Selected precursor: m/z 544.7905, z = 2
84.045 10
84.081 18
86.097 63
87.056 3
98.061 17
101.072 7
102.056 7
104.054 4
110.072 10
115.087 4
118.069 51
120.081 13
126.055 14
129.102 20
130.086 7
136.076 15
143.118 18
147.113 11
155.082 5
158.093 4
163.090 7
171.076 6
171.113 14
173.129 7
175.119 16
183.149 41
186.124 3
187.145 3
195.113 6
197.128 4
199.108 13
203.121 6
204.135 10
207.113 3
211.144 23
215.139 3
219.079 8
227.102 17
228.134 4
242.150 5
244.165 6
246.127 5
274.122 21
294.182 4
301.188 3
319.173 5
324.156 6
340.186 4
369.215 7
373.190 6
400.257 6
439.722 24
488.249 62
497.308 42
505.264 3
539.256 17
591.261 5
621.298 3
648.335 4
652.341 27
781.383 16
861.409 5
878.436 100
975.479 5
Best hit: IPPELGYGSR
Estimated probability: 0.99
Mods: none
Calculated mass: 1087.5662 Da
Mass error: +0.2 ppm
Cleavages seen: 7 of 9
Species: Glycine max
Precursor neutral mass: 1087.566 Da
Order not shown by the fragments: G6-Y7, G8-S9
Fragment matches:
84.045 10 E-18 immonium
84.081 18 ?
86.097 63 L/I immonium
87.056 3 ?
98.061 17 ?
101.072 7 ?
102.056 7 E immonium
104.054 4 ?
110.072 10 ?
115.087 4 ?
118.069 51 ?
120.081 13 ?
126.055 14 ?
129.102 20 ?
130.086 7 ?
136.076 15 Y immonium
143.118 18 int LG-28
147.113 11 ?
155.082 5 ?
158.093 4 y1-17
163.090 7 ?
171.076 6 ?
171.113 14 int LG
173.129 7 ?
175.119 16 y1
183.149 41 a2
186.124 3 ?
187.145 3 ?
195.113 6 int PP
197.128 4 ?
199.108 13 int PE-28
203.121 6 ?
204.135 10 ?
207.113 3 ?
211.144 23 b2
215.139 3 ?
219.079 8 ?
227.102 17 int PE
228.134 4 ?
242.150 5 ?
244.165 6 ?
246.127 5 ?
274.122 21 ?
294.182 4 ?
301.188 3 ?
319.173 5 y3
324.156 6 int PPE
340.186 4 int PEL
369.215 7 ?
373.190 6 ?
400.257 6 ?
439.722 24 y8^2
488.249 62 y9^2
497.308 42 ?
505.264 3 ?
539.256 17 y5
591.261 5 ?
621.298 3 ?
648.335 4 ?
652.341 27 y6
781.383 16 y7
861.409 5 y8-17
878.436 100 y8
975.479 5 ?

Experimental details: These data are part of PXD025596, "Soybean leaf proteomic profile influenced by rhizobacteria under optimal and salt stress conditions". The sample was sourced from Glycine max. Recorded for this sample: material: leaf; setting: growth chamber, vermiculite; time: 28 days after planting. The proteins had been digested by trypsin. The instrument was Q Exactive HF.